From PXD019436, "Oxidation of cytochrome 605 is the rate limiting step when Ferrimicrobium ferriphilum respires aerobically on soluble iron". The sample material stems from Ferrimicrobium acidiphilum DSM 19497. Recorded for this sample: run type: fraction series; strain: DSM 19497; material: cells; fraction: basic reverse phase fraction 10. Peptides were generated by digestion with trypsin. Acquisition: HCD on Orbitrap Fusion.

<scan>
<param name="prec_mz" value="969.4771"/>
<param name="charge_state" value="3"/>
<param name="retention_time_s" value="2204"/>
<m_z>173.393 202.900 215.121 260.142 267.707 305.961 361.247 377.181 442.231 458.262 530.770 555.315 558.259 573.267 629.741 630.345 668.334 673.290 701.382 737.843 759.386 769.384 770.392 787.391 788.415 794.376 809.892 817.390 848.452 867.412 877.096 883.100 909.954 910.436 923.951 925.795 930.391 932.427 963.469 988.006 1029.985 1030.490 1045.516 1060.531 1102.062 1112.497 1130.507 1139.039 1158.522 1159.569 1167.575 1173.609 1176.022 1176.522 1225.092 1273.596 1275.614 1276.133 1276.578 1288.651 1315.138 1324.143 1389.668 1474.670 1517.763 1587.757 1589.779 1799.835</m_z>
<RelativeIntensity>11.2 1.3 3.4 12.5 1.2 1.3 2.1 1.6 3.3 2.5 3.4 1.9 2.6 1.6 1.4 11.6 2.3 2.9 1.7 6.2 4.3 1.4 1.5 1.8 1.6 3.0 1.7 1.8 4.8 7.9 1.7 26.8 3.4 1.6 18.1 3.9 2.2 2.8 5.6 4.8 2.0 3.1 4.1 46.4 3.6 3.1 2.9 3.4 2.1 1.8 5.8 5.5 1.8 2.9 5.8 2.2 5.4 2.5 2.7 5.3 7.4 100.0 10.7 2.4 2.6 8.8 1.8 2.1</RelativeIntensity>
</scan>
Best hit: MKPTDMLDQESLKTDIPDFAPGDTLK
Est. probability: 0.99
Modifications: none; Calculated monoisotopic mass: 2905.4089 Da; Mass error: +0.2 ppm; Share of listed intensity explained: 58%; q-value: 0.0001; Protein's organism: Ferrimicrobium acidiphilum
Marked peaks: 260.14 is b2, 361.25 is y3, 442.23 is internal-KPTD, 458.26 is y4-H2O, 530.77 is y10^2+, 558.26 is internal-PTDML, 573.27 is b5, 630.35 is y6, 673.29 is internal-PTDMLD, 701.38 is y7, 759.39 is y14^2+, 809.89 is b14^2+, 817.39 is b7, 848.45 is y8, 867.41 is b15^2+, 883.10 is y24^3+, 923.95 is b16^2+, 925.80 is y25^3+, 932.43 is b8, 963.47 is y9, 988.01 is y18^2+, 1029.99 is b18^2+, 1030.49 is b18^2+ iso1, 1045.52 is y19^2+, 1060.53 is y10, 1102.06 is y20^2+, 1130.51 is b20-NH3^2+, 1139.04 is b20^2+, 1167.58 is y21^2+, 1173.61 is y11, 1225.09 is y22^2+, 1273.60 is b23^2+, 1275.61 is y23^2+, 1276.58 is b11, 1288.65 is y12, 1315.14 is y24-H2O^2+, 1389.67 is y13, 1517.76 is b13